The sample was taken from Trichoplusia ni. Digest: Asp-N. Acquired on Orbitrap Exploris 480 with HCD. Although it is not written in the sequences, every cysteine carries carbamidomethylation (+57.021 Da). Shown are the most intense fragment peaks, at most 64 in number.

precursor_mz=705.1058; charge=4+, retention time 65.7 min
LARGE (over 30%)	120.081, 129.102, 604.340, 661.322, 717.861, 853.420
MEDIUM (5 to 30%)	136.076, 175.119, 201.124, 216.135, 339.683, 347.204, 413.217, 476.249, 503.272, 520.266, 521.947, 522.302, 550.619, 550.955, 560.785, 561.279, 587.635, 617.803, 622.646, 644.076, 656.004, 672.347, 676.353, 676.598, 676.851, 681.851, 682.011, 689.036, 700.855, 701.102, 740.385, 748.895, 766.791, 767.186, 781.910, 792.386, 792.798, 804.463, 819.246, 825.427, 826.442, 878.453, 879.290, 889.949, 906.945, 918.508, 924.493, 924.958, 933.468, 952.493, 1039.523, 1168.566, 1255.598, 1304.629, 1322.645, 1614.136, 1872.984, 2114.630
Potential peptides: {"DLRGTYFVSESKISNDSNSLKETAR": "99%"}
Modified residues: none
Calculated mass: 2816.3941 Da
Taxon: Trichoplusia ni
Observed mass: 2816.394 Da
Cleavage: one end was not made by the enzyme
Stretches of unproven order: L2-F7, S19-L20, T23-A24
Peak labels: 120.081 Imm-F; 136.076 Imm-Y; 175.119 y1; 201.124 a2; 216.135 int(SK); 347.204 y3; 476.249 y4; 503.272 y9^2+; 520.266 b9^2+; 550.619 y15^3+; 550.955 y15^3+ isotope; 560.785 y10^2+; 604.340 y5; 617.803 y11^2+; 622.646 y17^3+; 661.322 y12^2+; 676.353 y24^4+; 676.598 y24^4+ isotope; 676.851 y24^4+ 2nd isotope; 700.855 prec-17^4+; 701.102 prec-17^4+ isotope; 717.861 y13^2+; 740.385 b13-17^2+; 748.895 b13^2+; 781.910 y14^2+; 804.463 y7; 825.427 y15^2+; 853.420 b7; 889.949 y16^2+; 906.945 b16^2+; 918.508 y8; 924.493 a8; 924.958 y17-17^2+; 933.468 y17^2+; 952.493 b8; 1039.523 b9; 1168.566 b10; 1255.598 b11